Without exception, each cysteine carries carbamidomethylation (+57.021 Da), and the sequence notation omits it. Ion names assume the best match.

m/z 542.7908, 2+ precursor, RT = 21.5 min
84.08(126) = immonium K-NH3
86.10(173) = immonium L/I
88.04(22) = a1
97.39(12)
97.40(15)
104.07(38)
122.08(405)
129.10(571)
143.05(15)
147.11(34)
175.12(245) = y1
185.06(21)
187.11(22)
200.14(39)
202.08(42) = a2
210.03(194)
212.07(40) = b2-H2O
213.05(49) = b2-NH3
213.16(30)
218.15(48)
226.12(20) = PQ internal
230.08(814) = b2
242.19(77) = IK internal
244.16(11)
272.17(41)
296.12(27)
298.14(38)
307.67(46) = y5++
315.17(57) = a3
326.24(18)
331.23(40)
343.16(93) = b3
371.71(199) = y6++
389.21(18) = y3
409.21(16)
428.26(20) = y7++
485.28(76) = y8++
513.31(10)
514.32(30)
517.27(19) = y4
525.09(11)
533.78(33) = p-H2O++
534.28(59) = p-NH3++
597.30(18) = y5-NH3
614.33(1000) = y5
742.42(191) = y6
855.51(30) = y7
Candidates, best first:
1. DNIKPQVDR [99%]
Theoretical neutral mass: 1083.5673 Da; Precursor error: -0.2 ppm; Explained intensity: 67%; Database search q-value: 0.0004; Source protein: Adenosylhomocysteinase (PLOB_00021121, A0ABN8RHM6); Measured neutral mass: 1083.567 Da; Order taken from the database: V7-D8

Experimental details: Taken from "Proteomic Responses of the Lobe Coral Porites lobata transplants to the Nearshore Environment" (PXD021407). Sample from Porites lobata. Coral host S9 fraction in 6 M urea, centrifuged to remove zooxanthellae; reduced, alkylated, trypsin-digested; nanoLC C18 (5-35% acetonitrile, 90 min) on Q Exactive, top-20 DDA, triplicate injections, QC every 5th injection. Sample conditions: material: coral fragment; extract: host S9 post-mitochondrial protein fraction, tryptic digest. enzyme=trypsin. Acquisition details: instrument Q Exactive, fragmentation HCD.